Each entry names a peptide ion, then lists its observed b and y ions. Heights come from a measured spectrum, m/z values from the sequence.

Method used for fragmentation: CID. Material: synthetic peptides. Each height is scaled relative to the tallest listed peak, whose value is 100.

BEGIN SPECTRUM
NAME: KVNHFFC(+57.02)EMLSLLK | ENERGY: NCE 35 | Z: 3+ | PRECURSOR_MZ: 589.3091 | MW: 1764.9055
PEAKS
187.144 (0.8) "y3++",
228.171 (0.6) "b2",
240.140 (2.2) "b4++",
260.197 (13.1) "y2",
287.202 (1.1) "y5++",
313.674 (8.3) "b5++",
342.214 (4.2) "b3",
352.722 (2.2) "y6++",
373.281 (50.4) "y3",
387.208 (69.2) "b6++",
417.244 (2.2) "y7++",
460.313 (65.6) "y4",
467.224 (67.9) "b7++",
479.272 (50.2) "b4",
497.259 (40.8) "y8++",
531.745 (81.1) "b8++",
570.793 (48.6) "y9++",
573.397 (88.2) "y5",
597.265 (13.6) "b9++",
626.341 (29.5) "b5",
644.327 (35.4) "y10++",
653.807 (48.5) "b10++",
697.323 (24.4) "b11++",
704.438 (86.0) "y6",
712.857 (30.1) "y11++",
753.865 (33.2) "b12++",
769.878 (52.6) "y12++",
773.409 (25.4) "b6",
810.407 (56.2) "b13++",
819.413 (99.3) "y13++",
833.480 (100.0) "y7",
933.440 (6.2) "b7",
993.511 (96.7) "y8",
1062.483 (5.3) "b8",
1140.579 (24.7) "y9",
1193.523 (1.2) "b9",
1287.648 (5.4) "y10",
1306.607 (0.2) "b10",
1393.639 (0.4) "b11",
1424.707 (0.1) "y11"
END SPECTRUM

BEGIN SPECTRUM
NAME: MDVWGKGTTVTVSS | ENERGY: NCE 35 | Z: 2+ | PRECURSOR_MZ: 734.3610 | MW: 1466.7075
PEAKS
247.075 (1.0) "b2",
292.150 (2.3) "y3",
346.143 (2.3) "b3",
393.198 (3.5) "y4",
438.208 (0.3) "b8++",
440.243 (0.6) "y9++",
488.731 (1.2) "b9++",
492.266 (1.0) "y5",
532.222 (4.6) "b4",
538.266 (0.7) "b10++",
561.793 (2.7) "y11++",
588.790 (17.8) "b11++",
589.244 (5.0) "b5",
593.314 (2.1) "y6",
611.327 (4.4) "y12++",
638.324 (9.5) "b12++",
681.840 (100.0) "b13++",
694.362 (1.4) "y7",
717.339 (6.7) "b6",
751.383 (0.6) "y8",
774.360 (0.6) "b7",
875.408 (3.2) "b8",
879.478 (2.6) "y9",
936.500 (5.3) "y10",
976.456 (1.9) "b9",
1075.524 (15.5) "b10",
1122.579 (2.1) "y11",
1176.572 (14.5) "b11",
1221.647 (0.5) "y12",
1275.640 (4.6) "b12",
1336.674 (0.1) "y13"
END SPECTRUM

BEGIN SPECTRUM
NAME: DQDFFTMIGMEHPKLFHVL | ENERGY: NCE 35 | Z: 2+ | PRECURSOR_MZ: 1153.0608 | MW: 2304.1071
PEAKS
359.120 (2.6) "b3",
368.229 (3.6) "y3",
506.188 (3.3) "b4",
515.298 (3.9) "y4",
560.319 (0.6) "y9++",
628.382 (4.4) "y5",
653.257 (4.3) "b5",
654.350 (2.7) "y11++",
710.892 (1.5) "y12++",
754.304 (6.9) "b6",
756.477 (6.5) "y6",
775.326 (1.6) "b13++",
776.412 (2.6) "y13++",
826.936 (3.3) "y14++",
839.374 (0.9) "b14++",
853.529 (52.3) "y7",
885.345 (10.6) "b7",
895.916 (0.7) "b15++",
900.470 (5.5) "y15++",
969.450 (0.9) "b16++",
974.005 (22.1) "y16++",
990.588 (24.5) "y8",
998.429 (13.2) "b8",
1031.518 (11.2) "y17++",
1037.979 (21.9) "b17++",
1055.450 (4.8) "b9",
1087.514 (100.0) "b18++",
1095.547 (45.4) "y18++",
1119.631 (15.6) "y9",
1186.491 (3.5) "b10",
1250.671 (11.3) "y10",
1307.693 (80.1) "y11",
1315.533 (5.4) "b11",
1420.777 (29.6) "y12",
1452.592 (30.2) "b12",
1549.645 (1.7) "b13",
1551.817 (15.0) "y13",
1652.865 (14.0) "y14",
1677.740 (5.4) "b14",
1790.824 (3.2) "b15",
1799.933 (3.4) "y15",
1937.892 (7.5) "b16",
1947.002 (0.3) "y16"
END SPECTRUM

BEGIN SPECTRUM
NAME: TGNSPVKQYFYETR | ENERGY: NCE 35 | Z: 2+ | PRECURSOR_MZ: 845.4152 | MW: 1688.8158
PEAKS
273.119 (1.1) "b3",
276.167 (27.2) "y2",
360.151 (7.4) "b4",
405.209 (7.6) "y3",
406.717 (1.3) "b8++",
457.204 (1.7) "b5",
488.248 (0.9) "b9++",
503.735 (1.7) "y7++",
556.273 (6.9) "b6",
561.783 (0.8) "b10++",
568.273 (33.1) "y4",
617.317 (3.9) "y9++",
665.843 (46.7) "y10++",
684.367 (8.1) "b7",
707.836 (1.0) "b12++",
709.359 (31.3) "y11++",
715.341 (35.0) "y5",
758.359 (4.7) "b13++",
766.381 (10.9) "y12++",
794.891 (26.1) "y13++",
812.426 (14.9) "b8",
878.404 (78.8) "y6",
975.489 (9.7) "b9",
1006.463 (100.0) "y7",
1122.558 (9.6) "b10",
1134.558 (59.6) "y8",
1233.626 (13.1) "y9",
1285.621 (5.9) "b11",
1330.679 (61.4) "y10",
1414.664 (28.6) "b12",
1417.711 (5.1) "y11",
1515.711 (3.9) "b13",
1531.754 (0.3) "y12"
END SPECTRUM

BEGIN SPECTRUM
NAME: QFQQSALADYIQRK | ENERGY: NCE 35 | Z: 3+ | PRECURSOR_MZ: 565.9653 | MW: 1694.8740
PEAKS
216.140 (0.4) "y3++",
272.682 (1.2) "y4++",
276.134 (3.1) "b2",
303.214 (1.0) "y2",
354.214 (19.0) "y5++",
404.193 (4.2) "b3",
411.727 (2.4) "y6++",
431.272 (3.2) "y3",
447.246 (8.3) "y7++",
503.788 (15.4) "y8++",
532.251 (0.5) "b4",
539.306 (16.9) "y9++",
544.357 (5.1) "y4",
582.822 (54.9) "y10++",
619.283 (0.3) "b5",
646.852 (100.0) "y11++",
690.321 (0.4) "b6",
707.420 (3.2) "y5",
710.881 (42.1) "y12++",
775.392 (5.2) "b13++",
784.415 (5.7) "y13++",
803.405 (0.3) "b7",
822.447 (2.1) "y6",
874.442 (0.3) "b8",
893.484 (1.4) "y7",
989.469 (0.8) "b9",
1006.568 (0.2) "y8"
END SPECTRUM

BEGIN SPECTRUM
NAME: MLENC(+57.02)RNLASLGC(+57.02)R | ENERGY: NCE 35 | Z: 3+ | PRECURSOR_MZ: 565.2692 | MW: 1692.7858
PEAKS
168.078 (0.1) "y2++",
175.119 (0.7) "y1",
245.132 (14.0) "b2",
253.131 (0.7) "y4++",
296.647 (1.9) "y5++",
332.166 (1.6) "y6++",
335.150 (2.2) "y2",
374.174 (5.6) "b3",
388.708 (1.3) "y7++",
392.171 (51.4) "y3",
402.678 (1.9) "b6++",
445.729 (1.2) "y8++",
459.700 (10.3) "b7++",
488.217 (3.3) "b4",
505.255 (19.5) "y4",
516.242 (47.8) "b8++",
523.780 (4.2) "y9++",
551.760 (58.5) "b9++",
592.287 (91.7) "y5",
595.276 (13.7) "b10++",
603.795 (7.6) "y10++",
648.248 (1.9) "b5",
651.818 (22.8) "b11++",
660.817 (33.6) "y11++",
663.324 (48.6) "y6",
680.329 (2.2) "b12++",
725.338 (100.0) "y12++",
760.344 (1.7) "b13++",
776.408 (3.7) "y7",
781.880 (39.5) "y13++",
804.349 (2.0) "b6",
890.451 (1.3) "y8",
918.392 (3.0) "b7",
1031.476 (1.3) "b8",
1102.513 (1.5) "b9",
1189.545 (1.0) "b10"
END SPECTRUM

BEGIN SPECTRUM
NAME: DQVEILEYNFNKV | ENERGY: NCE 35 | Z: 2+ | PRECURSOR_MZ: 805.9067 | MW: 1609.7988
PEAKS
244.093 (8.8) "b2",
246.181 (4.9) "y2",
343.161 (13.9) "b3",
360.224 (9.5) "y3",
457.224 (0.9) "y7++",
472.204 (28.9) "b4",
507.293 (15.8) "y4",
570.308 (1.3) "y9++",
585.288 (52.1) "b5",
621.336 (41.7) "y5",
684.364 (4.4) "y11++",
698.372 (68.1) "b6",
747.367 (100.0) "b12++",
784.399 (41.9) "y6",
827.415 (74.1) "b7",
913.441 (55.1) "y7",
990.478 (62.7) "b8",
1026.526 (56.5) "y8",
1104.521 (22.7) "b9",
1139.609 (21.5) "y9",
1251.589 (30.0) "b10",
1268.652 (22.9) "y10",
1365.632 (25.2) "b11",
1367.721 (13.3) "y11",
1493.727 (1.6) "b12",
1495.779 (0.6) "y12"
END SPECTRUM

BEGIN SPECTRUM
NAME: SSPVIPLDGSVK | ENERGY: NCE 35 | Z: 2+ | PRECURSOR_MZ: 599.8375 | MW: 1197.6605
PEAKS
175.071 (0.4) "b2",
246.181 (0.2) "y2",
272.124 (0.7) "b3",
309.676 (0.1) "y6++",
333.213 (0.2) "y3",
358.203 (0.2) "y7++",
371.193 (11.5) "b4",
390.235 (1.6) "y4",
484.277 (40.8) "b5",
505.262 (1.1) "y5",
556.322 (2.0) "y11++",
581.329 (2.4) "b6",
618.346 (0.6) "y6",
694.413 (0.5) "b7",
715.398 (100.0) "y7",
809.440 (0.9) "b8",
828.483 (21.2) "y8",
866.462 (0.3) "b9",
927.551 (3.7) "y9",
953.494 (0.2) "b10",
1024.604 (6.0) "y10",
1052.562 (0.6) "b11",
1111.636 (0.1) "y11"
END SPECTRUM